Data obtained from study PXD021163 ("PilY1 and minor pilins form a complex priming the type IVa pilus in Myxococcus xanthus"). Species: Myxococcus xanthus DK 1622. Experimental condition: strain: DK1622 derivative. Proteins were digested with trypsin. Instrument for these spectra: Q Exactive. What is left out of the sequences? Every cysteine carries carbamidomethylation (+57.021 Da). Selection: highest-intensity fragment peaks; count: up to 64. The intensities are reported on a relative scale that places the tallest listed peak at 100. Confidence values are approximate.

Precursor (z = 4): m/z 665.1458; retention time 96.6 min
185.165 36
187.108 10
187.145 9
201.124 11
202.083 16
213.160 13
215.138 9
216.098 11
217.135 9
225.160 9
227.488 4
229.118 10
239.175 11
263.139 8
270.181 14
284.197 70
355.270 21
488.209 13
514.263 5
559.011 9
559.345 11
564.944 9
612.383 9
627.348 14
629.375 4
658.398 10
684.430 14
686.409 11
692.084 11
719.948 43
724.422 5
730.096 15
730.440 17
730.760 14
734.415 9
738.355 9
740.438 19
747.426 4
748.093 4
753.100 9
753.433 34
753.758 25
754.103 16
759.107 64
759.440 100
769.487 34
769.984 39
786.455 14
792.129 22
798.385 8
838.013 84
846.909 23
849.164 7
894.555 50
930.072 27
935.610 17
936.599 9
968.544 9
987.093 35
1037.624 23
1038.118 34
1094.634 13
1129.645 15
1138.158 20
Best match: LGLVSNTNALHVAYLRPLLPVLQR (prob. 0.99)
Elemental formula: C122H205N35O31 | Precursor mass error: +0.0 ppm | Bonds covered: 13 of 23 | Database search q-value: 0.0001 | From protein: HAD-superfamily hydrolase, subfamily IA, variant 3 (MXAN_0877, Q1DDY5) | Position in protein: 104-127 | Protein's organism: Myxococcus xanthus
Fragment annotation: 759.440 = y20(3+) M+1, 838.013 = y14(2+), 284.197 = b3, 759.107 = y20(3+), 894.555 = y15(2+), 719.948 = y12(2+), 769.984 = y13(2+) M+1, 185.165 = internal LV-CO, 987.093 = y17(2+), 769.487 = y13(2+), 1038.118 = y18(2+) M+1, 930.072 = y16(2+), 1037.624 = y18(2+), 792.129 = y21(3+), 1138.158 = y20(2+), 935.610 = y8, 202.083 = internal SN, 730.096 = y19(3+), 1129.645 = y20-NH3(2+), 684.430 = y11(2+), 270.181 = internal GLV, 1094.634 = y19(2+), 213.160 = internal LV, 216.098 = internal NT, 692.084 = y18(3+), 559.345 = y14(3+) M+1, 658.398 = y17(3+), 187.108 = internal VS, 612.383 = y5, 559.011 = y14(3+)